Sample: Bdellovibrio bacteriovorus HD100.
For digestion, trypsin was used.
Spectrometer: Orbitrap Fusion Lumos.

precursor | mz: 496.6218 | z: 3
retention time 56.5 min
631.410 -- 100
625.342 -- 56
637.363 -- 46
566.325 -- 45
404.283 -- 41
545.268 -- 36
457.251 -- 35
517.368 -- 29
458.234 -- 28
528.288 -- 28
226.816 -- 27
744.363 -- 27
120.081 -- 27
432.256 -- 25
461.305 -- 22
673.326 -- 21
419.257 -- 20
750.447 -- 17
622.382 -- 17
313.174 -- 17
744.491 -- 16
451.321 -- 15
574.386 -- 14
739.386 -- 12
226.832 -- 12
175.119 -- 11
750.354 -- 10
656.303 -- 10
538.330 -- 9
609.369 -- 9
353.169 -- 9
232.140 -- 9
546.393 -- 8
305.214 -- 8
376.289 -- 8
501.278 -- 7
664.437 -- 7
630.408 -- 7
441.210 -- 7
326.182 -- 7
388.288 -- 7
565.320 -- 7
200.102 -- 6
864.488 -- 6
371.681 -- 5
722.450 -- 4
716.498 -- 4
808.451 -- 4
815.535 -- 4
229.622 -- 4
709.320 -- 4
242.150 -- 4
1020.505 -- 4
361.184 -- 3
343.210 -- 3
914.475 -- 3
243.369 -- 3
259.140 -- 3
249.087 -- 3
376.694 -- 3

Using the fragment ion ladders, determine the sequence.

The precursor at m/z 496.6218 with charge 3+ has a neutral mass of 1486.844 Da.

y ladder, starting at 19.018 for water plus a proton, read from the C-terminus:
y1 175.119: +156.101 = R
y2 232.140: +57.021 = G
y3 361.184: +129.044 = E
y4 458.234: +97.050 = P
y5 545.268: +87.034 = S
y6 673.326: +128.058 = Q
y7 744.363: +71.037 = A
y9 914.475: +170.112 = a gap that could be A + V, or G + L/I
Beyond the last y ion, up to the whole peptide (MH+): 573.38 = a gap that could be L/I + R, after taking off the terminal +304.21

b series from the N-terminal end, starting value H+ (1.007):
b1 404.283: +403.276 = V with the terminal +304.21
b2 461.305: +57.022 = G
b3 574.386: +113.081 = L/I
b4 631.410: +57.024 = G
b5 744.491: +113.081 = L/I
b6 815.535: +71.044 = A

matched_peptide = (+304.21)-VGLGIAQSPEGR; calculated_mass = 1486.843 Da. The ladders do not distinguish L from I.

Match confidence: firm
Fragment ions:
175.119  y1+
229.622  y4++
232.140  y2+
242.150  internal-GIA
305.214  tag ion
361.184  y3+
376.289  a1+
404.283  b1+
441.210  y4-NH3+
458.234  y4+
461.305  b2+
545.268  y5+
546.393  a3+
574.386  b3+
631.410  b4+
656.303  y6-NH3+
673.326  y6+
716.498  a5+
744.363  y7+
744.491  b5+
815.535  b6+
914.475  y9+